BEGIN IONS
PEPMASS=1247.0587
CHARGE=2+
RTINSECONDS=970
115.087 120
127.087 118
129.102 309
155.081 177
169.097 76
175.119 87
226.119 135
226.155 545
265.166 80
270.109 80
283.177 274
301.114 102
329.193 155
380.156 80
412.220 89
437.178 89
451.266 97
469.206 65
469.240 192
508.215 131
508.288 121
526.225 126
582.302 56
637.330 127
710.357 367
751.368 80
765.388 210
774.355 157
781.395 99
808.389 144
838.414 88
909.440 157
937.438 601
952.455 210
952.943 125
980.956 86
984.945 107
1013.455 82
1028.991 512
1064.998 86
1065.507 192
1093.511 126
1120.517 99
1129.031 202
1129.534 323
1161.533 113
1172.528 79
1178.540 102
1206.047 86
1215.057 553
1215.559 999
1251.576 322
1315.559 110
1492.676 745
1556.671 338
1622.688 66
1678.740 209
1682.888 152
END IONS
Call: GDAGPAGPKGEPGSP(ox)GENGAP(ox)GQM(ox)GPR
Estimated confidence: 35%
Observed mass: 2492.103 Da
Assigned peaks:
| m/z | ion |
|---|---|
| 175.119 | y1 |
| 329.193 | y3 |
| 774.355 | y7 |
| 1315.559 | y13 |
| 1556.671 | y16 |
| 301.114 | b4 |
| 469.206 | b6 |
| 526.225 | b7 |
| 751.368 | b9 |
| 808.389 | b10 |
| 937.438 | b11 |
| 1178.540 | b14 |
| 710.357 | y7-CH4SO |
| 781.395 | y8-CH4SO |
| 838.414 | y9-CH4SO |
| 952.455 | y10-CH4SO |
| 1251.576 | y13-CH4SO |
| 1492.676 | y16-CH4SO |
| 1678.740 | y18-CH4SO |
| 380.156 | b5-H2O |
| 508.215 | b7-H2O |
| 909.440 | a11 |
| 1215.057 | precursor-CH4SO++ |
| 226.119 | int(AGP) |
| 283.177 | int(GPK) |
| 412.220 | int(PKGE) |
| 451.266 | int(PAGPK) |
| 508.288 | int(PAGPKG) |
| 1215.559 | precursor-CH4SO++ isotope |

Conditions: Organism: Homo sapiens. The sample: material: Achilles tendon; extract: fascicle (laser capture). The peptides come from proteins digested with trypsin. Instrument = Q Exactive.